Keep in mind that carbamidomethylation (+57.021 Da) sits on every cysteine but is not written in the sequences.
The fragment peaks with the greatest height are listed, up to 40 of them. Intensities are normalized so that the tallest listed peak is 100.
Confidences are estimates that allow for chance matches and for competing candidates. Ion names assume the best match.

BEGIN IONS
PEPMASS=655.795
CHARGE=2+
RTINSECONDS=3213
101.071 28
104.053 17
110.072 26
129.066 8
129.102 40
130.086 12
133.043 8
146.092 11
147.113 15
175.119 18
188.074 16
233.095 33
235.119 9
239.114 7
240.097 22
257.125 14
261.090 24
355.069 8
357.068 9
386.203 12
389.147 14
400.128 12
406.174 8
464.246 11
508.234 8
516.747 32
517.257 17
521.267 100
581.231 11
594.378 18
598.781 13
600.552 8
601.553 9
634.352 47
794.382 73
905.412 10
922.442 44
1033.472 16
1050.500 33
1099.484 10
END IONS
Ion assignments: {"y1": 175.119, "y4": 464.246, "y5": 521.267, "y6": 634.352, "y7": 794.382, "y8": 922.442, "y9": 1050.500, "b2": 261.090, "b3": 389.147, "y8-NH3": 905.412, "y9-NH3": 1033.472, "y9-H2O^2": 516.747, "a2": 233.095, "int QQ": 257.125, "Imm-Q": 101.071, "Imm-M": 104.053, "Imm-C(cam)": 133.043}
Candidates: {"MEQQCIGSTTR": "99%"}
Modified residues: only the fixed ones | Chemical formula: C50H87N17O20S2 | Monoisotopic mass: 1309.5755 Da | Protein match: Dynein axonemal heavy chain 1 (DNAH1, Q9P2D7) | Organism: Homo sapiens | Precursor neutral mass: 1309.575 Da | Residues whose order the peaks leave open: M1-E2, S8-T10

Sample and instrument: The sample derives from Homo sapiens. Protein digestion was performed with trypsin. Spectra were acquired by HCD fragmentation.